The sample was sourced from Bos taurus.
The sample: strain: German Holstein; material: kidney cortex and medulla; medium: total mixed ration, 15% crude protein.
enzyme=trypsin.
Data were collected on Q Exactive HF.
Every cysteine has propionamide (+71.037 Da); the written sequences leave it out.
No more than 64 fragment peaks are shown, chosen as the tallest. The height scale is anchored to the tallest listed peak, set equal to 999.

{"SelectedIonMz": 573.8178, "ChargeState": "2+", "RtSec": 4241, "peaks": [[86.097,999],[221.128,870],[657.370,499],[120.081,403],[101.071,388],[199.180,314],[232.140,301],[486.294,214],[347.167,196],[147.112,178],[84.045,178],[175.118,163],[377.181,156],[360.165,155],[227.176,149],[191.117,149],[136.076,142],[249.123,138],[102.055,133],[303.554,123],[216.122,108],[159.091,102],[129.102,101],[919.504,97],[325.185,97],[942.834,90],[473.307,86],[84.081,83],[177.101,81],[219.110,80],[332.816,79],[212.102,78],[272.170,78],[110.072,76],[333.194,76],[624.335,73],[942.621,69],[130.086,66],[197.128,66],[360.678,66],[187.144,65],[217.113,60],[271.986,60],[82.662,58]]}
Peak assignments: 147.112 y1 | 333.194 y2 | 657.370 y5 | 249.123 b2 | 377.181 b3 | 129.102 y1-H2O | 130.086 y1-NH3 | 221.128 a2 | 212.102 int PN | 325.185 int IPN | 84.045 imm Q-NH3 | 84.081 imm K-NH3 | 86.097 imm L/I | 101.071 imm Q | 120.081 imm F | 159.091 imm W
Possible identities:
  TFQIPNLWK | 0.98
Modifications: none | Formula: C56H83N13O13 | Theoretical neutral mass: 1145.6233 Da | Precursor error: -2.0 ppm | Matched intensity: 57% | Backbone bonds with an ion: 5 of 8 | Precursor neutral mass: 1145.621 Da